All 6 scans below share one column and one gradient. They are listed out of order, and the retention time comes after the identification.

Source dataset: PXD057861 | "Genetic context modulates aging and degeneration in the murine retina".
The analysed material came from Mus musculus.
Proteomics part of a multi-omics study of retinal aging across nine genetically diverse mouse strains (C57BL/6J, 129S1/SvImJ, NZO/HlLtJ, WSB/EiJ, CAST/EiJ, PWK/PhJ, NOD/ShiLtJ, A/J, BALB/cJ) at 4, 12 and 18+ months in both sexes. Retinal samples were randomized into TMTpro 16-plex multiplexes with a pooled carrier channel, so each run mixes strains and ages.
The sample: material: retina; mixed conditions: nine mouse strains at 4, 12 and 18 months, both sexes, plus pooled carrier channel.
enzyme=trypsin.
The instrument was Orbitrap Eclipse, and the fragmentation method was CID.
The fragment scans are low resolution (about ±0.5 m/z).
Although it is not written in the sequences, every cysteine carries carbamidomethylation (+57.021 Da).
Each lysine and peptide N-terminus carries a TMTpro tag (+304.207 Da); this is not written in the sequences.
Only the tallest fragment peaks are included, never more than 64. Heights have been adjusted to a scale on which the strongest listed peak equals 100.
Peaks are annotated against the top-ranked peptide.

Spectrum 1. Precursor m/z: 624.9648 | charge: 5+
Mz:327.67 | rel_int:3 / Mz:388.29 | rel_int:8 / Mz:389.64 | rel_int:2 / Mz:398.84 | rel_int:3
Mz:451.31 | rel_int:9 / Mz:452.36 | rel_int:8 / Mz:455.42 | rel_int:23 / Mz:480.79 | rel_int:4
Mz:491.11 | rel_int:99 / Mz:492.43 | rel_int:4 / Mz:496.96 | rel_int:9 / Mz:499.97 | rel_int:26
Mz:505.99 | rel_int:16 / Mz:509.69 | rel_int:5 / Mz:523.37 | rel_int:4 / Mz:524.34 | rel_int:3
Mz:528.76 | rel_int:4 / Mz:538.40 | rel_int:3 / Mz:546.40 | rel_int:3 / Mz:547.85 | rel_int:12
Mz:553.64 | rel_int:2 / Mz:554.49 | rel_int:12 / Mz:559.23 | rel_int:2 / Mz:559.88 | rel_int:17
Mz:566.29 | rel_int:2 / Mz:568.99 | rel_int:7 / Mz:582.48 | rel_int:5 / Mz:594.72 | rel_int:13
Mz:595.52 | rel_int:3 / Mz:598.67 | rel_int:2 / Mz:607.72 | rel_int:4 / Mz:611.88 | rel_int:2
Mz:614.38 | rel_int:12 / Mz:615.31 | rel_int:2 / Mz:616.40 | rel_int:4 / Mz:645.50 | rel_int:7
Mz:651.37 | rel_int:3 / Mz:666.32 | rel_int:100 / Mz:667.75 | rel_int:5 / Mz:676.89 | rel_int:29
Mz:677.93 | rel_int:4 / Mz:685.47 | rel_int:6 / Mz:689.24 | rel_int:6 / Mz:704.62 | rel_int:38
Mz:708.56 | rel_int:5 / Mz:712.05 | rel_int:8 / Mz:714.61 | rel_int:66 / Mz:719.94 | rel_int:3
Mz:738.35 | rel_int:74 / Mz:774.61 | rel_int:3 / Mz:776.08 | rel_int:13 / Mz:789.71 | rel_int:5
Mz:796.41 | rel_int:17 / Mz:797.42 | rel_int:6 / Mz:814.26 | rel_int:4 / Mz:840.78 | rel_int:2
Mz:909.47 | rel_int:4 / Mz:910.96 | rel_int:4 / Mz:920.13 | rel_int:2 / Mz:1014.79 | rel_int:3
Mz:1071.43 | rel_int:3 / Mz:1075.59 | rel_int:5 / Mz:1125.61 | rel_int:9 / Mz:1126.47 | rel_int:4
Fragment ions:
451.31 y1
491.11 y3²⁺
666.32 y9³⁺
704.62 y10³⁺
738.35 y11³⁺
776.08 y12³⁺
523.37 b2
796.41 b5
909.47 b6
455.42 b6²⁺
505.99 b7²⁺
1125.61 b8
611.88 b9²⁺
554.49 b8-H2O²⁺
566.29 a3
797.42 b5 13C
1126.47 b8 13C
Likeliest peptide: AFASDITDPEEDKIPKK - almost certain, 99%
RT (min): 78.1

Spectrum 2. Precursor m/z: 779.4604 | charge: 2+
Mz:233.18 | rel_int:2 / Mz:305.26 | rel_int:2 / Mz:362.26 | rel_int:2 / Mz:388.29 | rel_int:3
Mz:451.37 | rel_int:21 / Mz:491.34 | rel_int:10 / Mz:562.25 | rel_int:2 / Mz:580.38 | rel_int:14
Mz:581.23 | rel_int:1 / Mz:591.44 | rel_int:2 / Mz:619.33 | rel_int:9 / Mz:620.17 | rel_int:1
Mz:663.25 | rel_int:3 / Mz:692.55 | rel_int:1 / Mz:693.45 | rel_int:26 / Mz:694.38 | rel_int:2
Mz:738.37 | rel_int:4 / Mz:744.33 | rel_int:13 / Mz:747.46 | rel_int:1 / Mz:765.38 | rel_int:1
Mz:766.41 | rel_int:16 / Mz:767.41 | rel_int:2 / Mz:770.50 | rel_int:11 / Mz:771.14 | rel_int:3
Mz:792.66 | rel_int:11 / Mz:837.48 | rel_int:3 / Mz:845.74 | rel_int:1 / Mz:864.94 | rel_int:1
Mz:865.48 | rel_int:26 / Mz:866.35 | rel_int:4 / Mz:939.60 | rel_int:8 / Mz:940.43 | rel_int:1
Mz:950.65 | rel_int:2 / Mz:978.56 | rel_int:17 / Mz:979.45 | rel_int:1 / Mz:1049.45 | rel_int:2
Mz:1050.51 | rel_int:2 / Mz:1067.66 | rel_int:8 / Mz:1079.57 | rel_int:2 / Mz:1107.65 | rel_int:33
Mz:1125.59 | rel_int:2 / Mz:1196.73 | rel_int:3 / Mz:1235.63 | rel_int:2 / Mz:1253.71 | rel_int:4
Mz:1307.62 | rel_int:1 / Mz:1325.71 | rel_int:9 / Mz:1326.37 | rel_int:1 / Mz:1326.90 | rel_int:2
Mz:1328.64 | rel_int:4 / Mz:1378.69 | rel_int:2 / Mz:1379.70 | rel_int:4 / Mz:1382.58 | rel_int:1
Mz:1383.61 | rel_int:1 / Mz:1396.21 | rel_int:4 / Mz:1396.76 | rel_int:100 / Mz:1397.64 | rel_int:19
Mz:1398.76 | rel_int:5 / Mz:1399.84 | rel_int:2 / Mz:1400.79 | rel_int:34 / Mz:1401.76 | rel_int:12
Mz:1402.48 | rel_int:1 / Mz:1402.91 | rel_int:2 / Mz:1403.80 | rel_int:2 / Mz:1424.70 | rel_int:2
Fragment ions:
451.37 y1
580.38 y2
693.45 y3
792.66 y4
939.60 y5
1067.66 y6
1196.73 y7
362.26 b1
491.34 b2
619.33 b3
766.41 b4
865.48 b5
978.56 b6
1107.65 b7
562.25 y2-H2O
738.37 a4
837.48 a5
1079.57 a7
770.50 parent-H2O²⁺
581.23 y2 13C
620.17 b3 13C
694.38 y3 13C
767.41 b4 13C
866.35 b5 13C
940.43 y5 13C
979.45 b6 13C
Likeliest peptide: GEQFVLEK - almost certain, 99%
RT (min): 75.9

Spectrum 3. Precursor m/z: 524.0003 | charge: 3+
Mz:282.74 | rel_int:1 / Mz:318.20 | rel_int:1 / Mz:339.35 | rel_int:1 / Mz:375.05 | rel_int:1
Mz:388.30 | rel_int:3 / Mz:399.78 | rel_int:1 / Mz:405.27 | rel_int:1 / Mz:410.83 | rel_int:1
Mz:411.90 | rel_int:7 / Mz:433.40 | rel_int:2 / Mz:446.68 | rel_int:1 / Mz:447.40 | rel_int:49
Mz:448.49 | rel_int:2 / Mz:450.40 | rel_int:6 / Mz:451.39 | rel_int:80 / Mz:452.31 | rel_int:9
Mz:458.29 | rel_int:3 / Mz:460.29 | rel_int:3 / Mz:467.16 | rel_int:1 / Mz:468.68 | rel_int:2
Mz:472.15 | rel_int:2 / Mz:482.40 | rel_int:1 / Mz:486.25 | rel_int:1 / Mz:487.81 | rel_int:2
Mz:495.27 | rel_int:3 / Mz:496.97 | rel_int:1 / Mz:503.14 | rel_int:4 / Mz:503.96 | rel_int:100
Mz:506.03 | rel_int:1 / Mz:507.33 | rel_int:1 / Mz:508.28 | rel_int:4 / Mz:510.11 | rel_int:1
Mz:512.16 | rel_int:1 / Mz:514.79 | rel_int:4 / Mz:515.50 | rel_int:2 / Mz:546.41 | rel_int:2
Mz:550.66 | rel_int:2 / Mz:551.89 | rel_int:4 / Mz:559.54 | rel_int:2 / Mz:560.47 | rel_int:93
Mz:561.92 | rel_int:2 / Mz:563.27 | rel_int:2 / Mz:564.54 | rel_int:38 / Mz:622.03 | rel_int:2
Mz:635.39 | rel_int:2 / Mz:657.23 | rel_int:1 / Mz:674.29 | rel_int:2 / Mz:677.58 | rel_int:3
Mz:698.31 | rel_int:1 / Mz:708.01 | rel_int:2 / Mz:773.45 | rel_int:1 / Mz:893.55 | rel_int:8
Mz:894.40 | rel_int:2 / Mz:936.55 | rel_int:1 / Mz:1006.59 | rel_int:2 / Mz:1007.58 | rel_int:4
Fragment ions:
451.39 y1
564.54 y2
677.58 y3
411.90 b5²⁺
893.55 b6
447.40 b6²⁺
1006.59 b7
503.96 b7²⁺
560.47 b8²⁺
452.31 y1 13C
894.40 b6 13C
Likeliest peptide: VFAAEALLK - highly likely, 95%
RT (min): 107.7

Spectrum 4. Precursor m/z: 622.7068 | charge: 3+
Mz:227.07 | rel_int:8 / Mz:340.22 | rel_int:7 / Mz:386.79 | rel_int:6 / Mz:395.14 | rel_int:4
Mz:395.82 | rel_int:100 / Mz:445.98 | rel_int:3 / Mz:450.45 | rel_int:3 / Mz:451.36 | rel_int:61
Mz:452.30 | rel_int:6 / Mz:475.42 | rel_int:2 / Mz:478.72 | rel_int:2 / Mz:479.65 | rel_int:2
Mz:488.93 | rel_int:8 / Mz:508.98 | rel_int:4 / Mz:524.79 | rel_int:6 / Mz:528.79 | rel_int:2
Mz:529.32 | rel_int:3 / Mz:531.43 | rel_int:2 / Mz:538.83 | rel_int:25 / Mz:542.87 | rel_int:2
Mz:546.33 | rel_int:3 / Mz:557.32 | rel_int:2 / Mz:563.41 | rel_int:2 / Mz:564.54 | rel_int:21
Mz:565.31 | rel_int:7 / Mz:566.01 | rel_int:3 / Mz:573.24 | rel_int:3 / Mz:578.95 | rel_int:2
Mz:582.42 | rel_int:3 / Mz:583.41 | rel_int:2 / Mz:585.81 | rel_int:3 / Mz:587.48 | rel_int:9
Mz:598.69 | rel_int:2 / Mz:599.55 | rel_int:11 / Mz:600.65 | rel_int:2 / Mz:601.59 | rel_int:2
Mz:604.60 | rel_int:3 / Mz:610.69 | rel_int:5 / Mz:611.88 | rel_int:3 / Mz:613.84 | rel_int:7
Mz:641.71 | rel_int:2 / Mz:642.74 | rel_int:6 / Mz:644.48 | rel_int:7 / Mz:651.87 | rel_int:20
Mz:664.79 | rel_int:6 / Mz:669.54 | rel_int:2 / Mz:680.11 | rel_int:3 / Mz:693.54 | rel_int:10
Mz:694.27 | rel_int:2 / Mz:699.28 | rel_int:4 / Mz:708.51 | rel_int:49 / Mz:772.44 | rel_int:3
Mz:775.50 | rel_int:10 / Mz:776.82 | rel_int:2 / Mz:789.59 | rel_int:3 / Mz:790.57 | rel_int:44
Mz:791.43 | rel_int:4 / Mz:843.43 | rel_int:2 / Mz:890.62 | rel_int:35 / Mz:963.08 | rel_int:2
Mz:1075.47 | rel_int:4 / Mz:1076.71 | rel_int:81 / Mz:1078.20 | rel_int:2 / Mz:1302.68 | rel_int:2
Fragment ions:
451.36 y1
564.54 y2
693.54 y3
790.57 y4
395.82 y4²⁺
488.93 y5²⁺
546.33 y6²⁺
531.43 b2
644.48 b3
775.50 b4
890.62 b5
445.98 b5²⁺
1076.71 b6
538.83 b6²⁺
587.48 b7²⁺
1302.68 b8
651.87 b8²⁺
708.51 b9²⁺
452.30 y1 13C
791.43 y4 13C
Likeliest peptide: LLLMDWPELK - almost certain, 99%
RT (min): 136.4

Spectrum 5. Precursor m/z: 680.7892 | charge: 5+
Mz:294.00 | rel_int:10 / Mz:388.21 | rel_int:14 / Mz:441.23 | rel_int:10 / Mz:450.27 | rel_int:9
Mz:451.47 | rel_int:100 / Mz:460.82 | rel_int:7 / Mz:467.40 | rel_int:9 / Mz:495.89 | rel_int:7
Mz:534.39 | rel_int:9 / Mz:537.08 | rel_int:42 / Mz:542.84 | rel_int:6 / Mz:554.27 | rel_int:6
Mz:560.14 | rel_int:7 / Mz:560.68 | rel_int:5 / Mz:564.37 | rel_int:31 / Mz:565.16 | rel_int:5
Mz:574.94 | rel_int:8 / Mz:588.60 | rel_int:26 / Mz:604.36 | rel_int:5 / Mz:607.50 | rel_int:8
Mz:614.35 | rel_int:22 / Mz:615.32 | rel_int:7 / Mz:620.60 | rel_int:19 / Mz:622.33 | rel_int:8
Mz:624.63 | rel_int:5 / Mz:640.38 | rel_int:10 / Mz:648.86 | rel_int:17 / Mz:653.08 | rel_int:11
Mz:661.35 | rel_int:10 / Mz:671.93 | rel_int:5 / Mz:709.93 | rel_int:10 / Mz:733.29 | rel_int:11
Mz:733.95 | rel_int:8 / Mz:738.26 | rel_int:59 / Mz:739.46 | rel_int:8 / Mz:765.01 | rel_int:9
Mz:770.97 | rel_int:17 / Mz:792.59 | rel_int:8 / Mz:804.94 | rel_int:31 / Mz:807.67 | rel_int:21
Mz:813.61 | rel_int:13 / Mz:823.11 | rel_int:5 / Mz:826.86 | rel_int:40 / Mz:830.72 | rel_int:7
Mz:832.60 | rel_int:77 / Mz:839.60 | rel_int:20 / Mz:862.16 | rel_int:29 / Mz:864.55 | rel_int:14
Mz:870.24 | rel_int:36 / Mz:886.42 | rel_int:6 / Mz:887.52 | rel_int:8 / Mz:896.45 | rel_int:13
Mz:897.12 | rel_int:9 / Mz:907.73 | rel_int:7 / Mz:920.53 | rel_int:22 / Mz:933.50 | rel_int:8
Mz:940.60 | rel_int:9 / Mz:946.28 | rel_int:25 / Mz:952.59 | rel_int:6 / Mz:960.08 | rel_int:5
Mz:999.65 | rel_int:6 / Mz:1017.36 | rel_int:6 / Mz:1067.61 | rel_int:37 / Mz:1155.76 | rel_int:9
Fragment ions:
451.47 y1
564.37 y2
792.59 y4
839.60 y12²⁺
588.60 b3
933.50 b6
862.16 b11²⁺
960.08 b13²⁺
1155.76 b16²⁺
830.72 y12-H2O²⁺
Likeliest peptide: ALVSEEGEGKNPVDYIQGLLDLK - almost certain, 99%
RT (min): 136.3

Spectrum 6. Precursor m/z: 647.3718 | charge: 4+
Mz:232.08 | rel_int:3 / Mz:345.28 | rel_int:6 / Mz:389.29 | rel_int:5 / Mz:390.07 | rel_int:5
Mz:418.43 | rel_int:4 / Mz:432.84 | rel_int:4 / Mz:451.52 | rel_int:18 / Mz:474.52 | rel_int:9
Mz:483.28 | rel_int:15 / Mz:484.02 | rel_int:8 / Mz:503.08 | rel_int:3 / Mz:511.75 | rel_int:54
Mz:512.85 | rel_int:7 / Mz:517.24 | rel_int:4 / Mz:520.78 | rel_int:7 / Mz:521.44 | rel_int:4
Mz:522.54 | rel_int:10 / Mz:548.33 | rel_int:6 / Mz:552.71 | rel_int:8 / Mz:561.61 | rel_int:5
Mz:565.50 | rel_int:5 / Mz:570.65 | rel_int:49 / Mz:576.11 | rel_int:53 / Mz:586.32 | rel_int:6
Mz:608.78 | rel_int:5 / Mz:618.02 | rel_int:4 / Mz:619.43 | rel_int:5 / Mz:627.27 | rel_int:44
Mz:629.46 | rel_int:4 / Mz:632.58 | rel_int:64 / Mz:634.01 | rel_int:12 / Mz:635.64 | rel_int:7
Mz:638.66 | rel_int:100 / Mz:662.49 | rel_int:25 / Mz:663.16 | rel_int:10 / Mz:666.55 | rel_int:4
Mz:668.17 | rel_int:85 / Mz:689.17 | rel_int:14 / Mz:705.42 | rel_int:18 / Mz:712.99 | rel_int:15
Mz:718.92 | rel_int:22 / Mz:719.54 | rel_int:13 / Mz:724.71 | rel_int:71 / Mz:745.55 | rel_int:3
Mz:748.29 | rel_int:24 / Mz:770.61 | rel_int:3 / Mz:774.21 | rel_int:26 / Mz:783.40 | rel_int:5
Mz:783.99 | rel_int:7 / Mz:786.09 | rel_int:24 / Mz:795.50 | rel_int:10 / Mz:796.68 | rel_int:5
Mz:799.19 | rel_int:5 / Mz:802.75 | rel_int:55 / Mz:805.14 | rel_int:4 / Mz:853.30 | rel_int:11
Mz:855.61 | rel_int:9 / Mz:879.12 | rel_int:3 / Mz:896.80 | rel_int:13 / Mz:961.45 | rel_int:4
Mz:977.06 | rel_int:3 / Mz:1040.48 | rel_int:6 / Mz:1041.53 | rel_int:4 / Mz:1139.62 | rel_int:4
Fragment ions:
232.08 y2
345.28 y3
576.11 y7²⁺
632.58 y8²⁺
668.17 y9²⁺
724.71 y10²⁺
774.21 y11²⁺
802.75 y12²⁺
853.30 y13²⁺
896.80 y14²⁺
418.43 b1
565.50 b2
666.55 b3
795.50 b4
1040.48 b7
1139.62 b8
627.27 b9²⁺
662.49 b10²⁺
718.92 b11²⁺
783.40 b12²⁺
638.66 a3
796.68 b4 13C
1041.53 b7 13C
Likeliest peptide: LFTESTGVLALEDKELGR - almost certain, 99%
RT (min): 108.3